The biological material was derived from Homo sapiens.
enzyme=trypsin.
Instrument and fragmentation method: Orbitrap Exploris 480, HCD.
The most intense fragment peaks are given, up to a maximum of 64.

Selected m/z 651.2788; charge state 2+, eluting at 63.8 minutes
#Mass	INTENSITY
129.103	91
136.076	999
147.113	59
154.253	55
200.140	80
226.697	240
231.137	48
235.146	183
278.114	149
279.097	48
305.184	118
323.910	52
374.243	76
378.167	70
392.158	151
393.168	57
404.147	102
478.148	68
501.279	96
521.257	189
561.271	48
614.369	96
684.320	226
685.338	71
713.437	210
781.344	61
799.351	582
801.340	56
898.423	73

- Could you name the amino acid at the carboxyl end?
  Lysine [K].

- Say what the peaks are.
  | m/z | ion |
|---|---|
| 147.113 | y1 |
| 305.184 | y3 |
| 521.257 | y5 |
| 684.320 | y6 |
| 799.351 | y7 |
| 898.423 | y8 |
| 404.147 | b3 |
| 129.103 | y1-H2O |
| 200.140 | y2-H2O |
| 781.344 | y7-H2O |
| 279.097 | internal DY |
| 378.167 | internal YVD |
| 136.076 | Imm-Y |

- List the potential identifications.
  [Gln->pyro-Glu]-QEYVDYSESAK, probability 0.99

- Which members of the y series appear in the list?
  y1, y3, y5, y6, y7 and y8.

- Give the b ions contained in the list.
  b3.

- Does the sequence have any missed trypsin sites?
  No missed cleavages.

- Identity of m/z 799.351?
  Assignment for m/z 799.351: y7, i.e. the last 7 residues (DYSESAK), charge 1+.